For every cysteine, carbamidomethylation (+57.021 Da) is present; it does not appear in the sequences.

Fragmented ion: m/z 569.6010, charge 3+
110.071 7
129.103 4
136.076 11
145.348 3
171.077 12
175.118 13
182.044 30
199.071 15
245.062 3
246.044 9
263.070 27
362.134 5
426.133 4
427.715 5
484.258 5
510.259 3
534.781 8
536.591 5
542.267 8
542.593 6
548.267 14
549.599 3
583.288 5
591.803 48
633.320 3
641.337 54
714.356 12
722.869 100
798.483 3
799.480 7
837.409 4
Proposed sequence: DM[Oxidation]YVNTIGHREAER
Posterior probability: 0.99
Modifications: oxidation on M2
Molecular formula: C70H111N23O25S
Calculated mass: 1705.7842 Da
Share of listed intensity explained: 77%
Bond coverage: 7 of 13
From protein: Enoyl-CoA delta isomerase 1, mitochondrial (Eci1, P42125)
Location: 178-191
Taxon: Mus musculus
Observed mass: 1705.781 Da
Peaks accounted for:
  110.071 imm H
  136.076 imm Y
  175.118 y1
  199.071 b2-CH4SO
  245.062 b2-H2O
  263.070 b2
  362.134 b3-CH4SO
  426.133 b3
  427.715 y7++
  484.258 y8++
  534.781 y9++
  548.267 precursor-CH4SO+++
  583.288 y10-NH3++
  591.803 y10++
  641.337 y11++
  714.356 y12-NH3++
  722.869 y12++

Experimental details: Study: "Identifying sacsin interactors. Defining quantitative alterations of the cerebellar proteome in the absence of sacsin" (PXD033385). Organisms in this study: Homo sapiens and Mus musculus. The sample: strain: C57BL/6; material: cerebellum; genotype: Sacs knockout; extract: whole tissue lysate (8 M urea); method: Orbitrap Exploris 480. Digestion of the proteins employed trypsin. For these spectra the fragmentation method was HCD.